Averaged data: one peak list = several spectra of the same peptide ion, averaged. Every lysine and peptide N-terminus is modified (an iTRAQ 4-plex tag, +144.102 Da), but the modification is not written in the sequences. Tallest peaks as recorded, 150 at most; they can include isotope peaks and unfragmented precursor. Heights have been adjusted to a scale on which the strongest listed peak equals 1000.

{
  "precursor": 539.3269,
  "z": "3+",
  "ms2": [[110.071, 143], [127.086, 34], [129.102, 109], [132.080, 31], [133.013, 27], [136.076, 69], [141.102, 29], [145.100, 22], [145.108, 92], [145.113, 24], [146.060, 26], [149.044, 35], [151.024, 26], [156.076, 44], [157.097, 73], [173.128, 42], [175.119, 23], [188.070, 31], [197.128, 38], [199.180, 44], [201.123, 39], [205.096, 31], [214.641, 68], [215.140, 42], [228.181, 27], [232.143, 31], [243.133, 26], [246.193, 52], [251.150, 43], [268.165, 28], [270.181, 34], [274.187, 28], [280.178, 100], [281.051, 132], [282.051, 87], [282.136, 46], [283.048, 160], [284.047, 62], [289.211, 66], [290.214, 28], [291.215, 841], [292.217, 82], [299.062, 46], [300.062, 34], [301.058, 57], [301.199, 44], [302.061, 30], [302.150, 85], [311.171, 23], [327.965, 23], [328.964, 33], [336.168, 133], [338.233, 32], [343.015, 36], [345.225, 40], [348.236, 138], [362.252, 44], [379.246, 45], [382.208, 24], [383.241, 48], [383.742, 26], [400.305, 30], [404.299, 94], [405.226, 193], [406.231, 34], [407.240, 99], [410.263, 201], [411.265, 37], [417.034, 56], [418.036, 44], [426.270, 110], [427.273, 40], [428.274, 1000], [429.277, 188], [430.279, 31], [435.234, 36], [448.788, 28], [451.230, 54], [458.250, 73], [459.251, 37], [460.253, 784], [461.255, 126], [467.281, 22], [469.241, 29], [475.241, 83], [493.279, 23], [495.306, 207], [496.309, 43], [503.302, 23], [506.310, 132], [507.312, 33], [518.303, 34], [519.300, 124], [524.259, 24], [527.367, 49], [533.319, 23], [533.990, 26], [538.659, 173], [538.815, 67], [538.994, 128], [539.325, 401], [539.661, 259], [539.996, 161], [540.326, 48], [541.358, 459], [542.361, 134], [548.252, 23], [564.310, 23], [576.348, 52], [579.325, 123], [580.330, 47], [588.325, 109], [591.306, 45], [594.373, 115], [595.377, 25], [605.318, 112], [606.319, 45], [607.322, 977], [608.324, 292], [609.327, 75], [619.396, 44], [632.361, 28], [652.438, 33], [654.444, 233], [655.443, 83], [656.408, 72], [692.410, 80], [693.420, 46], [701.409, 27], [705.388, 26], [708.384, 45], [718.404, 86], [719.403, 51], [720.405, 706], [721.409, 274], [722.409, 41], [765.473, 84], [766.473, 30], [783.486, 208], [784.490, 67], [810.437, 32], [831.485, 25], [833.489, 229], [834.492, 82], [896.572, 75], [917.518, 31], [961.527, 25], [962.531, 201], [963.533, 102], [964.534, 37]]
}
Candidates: {"SLDFLIELLHK": "almost certain, 99%"}
PTMs: only the fixed ones | Molecular formula: C71[13C]6H126N16[15N]2O19 | Monoisotopic mass: 1614.9589 Da | Share of listed intensity explained: 63%
Marked peaks:
ion	m/z
y(1)	291.215
y(2)	428.274
y(2)++	214.641
y(3)	541.358
y(4)	654.444
y(5)	783.486
y(6)	896.572
y(6)++	448.788
b(1)	232.143
b(2)	345.225
b(3)	460.253
b(4)	607.322
b(5)	720.405
b(6)	833.489
b(7)	962.531
y(1)-NH3	274.187
y(2)-H2O	410.263
y(5)-H2O	765.473
y(5)-H2O++	383.241
a(4)	579.325
a(5)	692.410
p-H2O+++	533.319
p+++	539.325
int IE-CO	215.140
int IE	243.133
int LH	251.150
int ELLH	493.279
immonium H	110.071
cleaved tag	145.108
y(1) isotope	292.217
y(5)-H2O++ isotope	383.742
y(2)-H2O isotope	411.265
y(2) isotope	429.277
y(2) 2nd isotope	430.279
b(3) isotope	461.255
p+++ isotope	539.661
p+++ 2nd isotope	539.996
p+++ 3rd isotope	540.326
y(3) isotope	542.361
a(4) isotope	580.330
b(4) isotope	608.324
b(4) 2nd isotope	609.327
y(4) isotope	655.443
a(5) isotope	693.420
b(5) isotope	721.409
b(5) 2nd isotope	722.409
y(5)-H2O isotope	766.473
y(5) isotope	784.490
b(6) isotope	834.492
b(7) isotope	963.533
b(7) 2nd isotope	964.534

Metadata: Species of origin: Plasmodium falciparum. Note that fragmentation was by HCD.